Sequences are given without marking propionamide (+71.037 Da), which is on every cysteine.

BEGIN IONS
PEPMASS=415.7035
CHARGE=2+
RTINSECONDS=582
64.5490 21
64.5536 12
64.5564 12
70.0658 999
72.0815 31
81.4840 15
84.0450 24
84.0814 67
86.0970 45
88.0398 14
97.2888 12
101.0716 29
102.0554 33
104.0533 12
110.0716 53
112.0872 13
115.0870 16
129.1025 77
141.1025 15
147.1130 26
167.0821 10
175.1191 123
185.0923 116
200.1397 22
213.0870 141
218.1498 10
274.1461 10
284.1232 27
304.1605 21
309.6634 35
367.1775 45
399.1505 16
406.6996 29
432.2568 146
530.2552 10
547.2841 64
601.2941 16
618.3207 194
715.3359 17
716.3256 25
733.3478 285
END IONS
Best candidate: PDADKER (near certain, 99%)
Modifications: none | Chemical formula: C33H55N11O14 | Error: -0.7 ppm | Cleavages seen: 6 of 6 | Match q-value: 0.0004 | Neutral mass: 829.392 Da | Peptide ends: one end was not made by the enzyme | Residues whose order the peaks leave open: none
Labelled peaks: 70.0658: imm. P; 733.3478: y6+; 618.3207: y5+; 432.2568: y3+; 213.0870: b2+; 175.1191: y1+; 185.0923: a2+; 84.0814: imm. K-NH3; 547.2841: y4+; 367.1775: y6++; 309.6634: y5++; 102.0554: imm. E; 406.6996: precursor-H2O++; 284.1232: b3+; 716.3256: y6-NH3+; 84.0450: imm. E-H2O; 304.1605: y2+; 715.3359: y6-H2O+; 601.2941: y5-NH3+; 399.1505: b4+; 88.0398: imm. D; 112.0872: imm. R-NH3; 530.2552: y4-NH3+; 274.1461: y4++

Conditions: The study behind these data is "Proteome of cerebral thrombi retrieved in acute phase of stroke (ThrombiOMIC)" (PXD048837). Derived from Homo sapiens. The sample: material: cerebral thrombus; clinical group: acute ischemic stroke with large vessel occlusion; treatment: mechanical thrombectomy; extract: gel portion 130-40 kDa, in-gel tryptic digest. The proteins had been digested by trypsin. These are HCD spectra acquired on Q Exactive.